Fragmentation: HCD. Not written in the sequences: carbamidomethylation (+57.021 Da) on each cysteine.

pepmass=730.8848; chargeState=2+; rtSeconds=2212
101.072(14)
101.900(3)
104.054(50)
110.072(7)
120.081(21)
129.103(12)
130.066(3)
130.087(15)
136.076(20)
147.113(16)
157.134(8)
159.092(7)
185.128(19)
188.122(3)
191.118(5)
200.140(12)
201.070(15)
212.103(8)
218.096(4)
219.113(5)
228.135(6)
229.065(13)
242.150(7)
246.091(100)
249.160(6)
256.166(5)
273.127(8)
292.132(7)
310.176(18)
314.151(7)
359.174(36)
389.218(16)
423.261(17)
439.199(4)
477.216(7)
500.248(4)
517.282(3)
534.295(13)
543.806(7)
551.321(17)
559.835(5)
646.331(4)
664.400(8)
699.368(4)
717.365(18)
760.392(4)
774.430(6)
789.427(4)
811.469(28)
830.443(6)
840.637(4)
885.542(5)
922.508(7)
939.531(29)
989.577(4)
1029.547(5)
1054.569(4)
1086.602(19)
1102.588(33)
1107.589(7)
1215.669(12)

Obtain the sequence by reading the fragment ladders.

Precursor m/z = 730.8848, charge = 2+, neutral mass = 1459.755 Da.

Stepping through the y ions from the C-terminus, beginning from water plus a proton (19.018):
y1 147.113: +128.095 = K
y2 310.176: +163.063 = Y
y3 423.261: +113.085 = L/I
y4 551.321: +128.060 = Q
y5 664.400: +113.079 = L/I
y6 811.469: +147.069 = F
y7 939.531: +128.062 = Q
y8 1102.588: +163.057 = Y
y9 1215.669: +113.081 = L/I
What remains between the final y ion and the whole peptide (MH+)? 245.09 = a gap, perhaps M + N

b series (read from the N-terminus; start 1.007, a proton):
b2 246.091: +245.084 = a gap, perhaps M + N
b3 359.174: +113.083 = L/I

Putting the steps together: (245.084 Da)LYQFLQLYK. This is not a full sequence. L is written for L/I.

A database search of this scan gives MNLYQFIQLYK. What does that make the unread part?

245.084 = MN (calculated 245.083)
Total: 1459.753 Da calculated, 1459.755 Da from the precursor.

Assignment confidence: 99%
Marked peaks:
m/z 246.091: b2
m/z 104.054: imm M
m/z 359.174: b3
m/z 1102.588: y8
m/z 939.531: y7
m/z 811.469: y6
m/z 120.081: imm F
m/z 136.076: imm Y
m/z 310.176: y2
m/z 551.321: y4
m/z 423.261: y3
m/z 389.218: int. QFI
m/z 147.113: y1
m/z 130.087: y1-NH3
m/z 101.072: imm Q
m/z 534.295: y4-NH3
m/z 229.065: b2-NH3
m/z 1215.669: y9
m/z 129.103: y1-H2O
m/z 200.140: int. NL-CO
m/z 664.400: y5
m/z 922.508: y7-NH3
m/z 242.150: int. IQ
m/z 228.135: int. NL
m/z 218.096: a2
m/z 439.199: int. YQF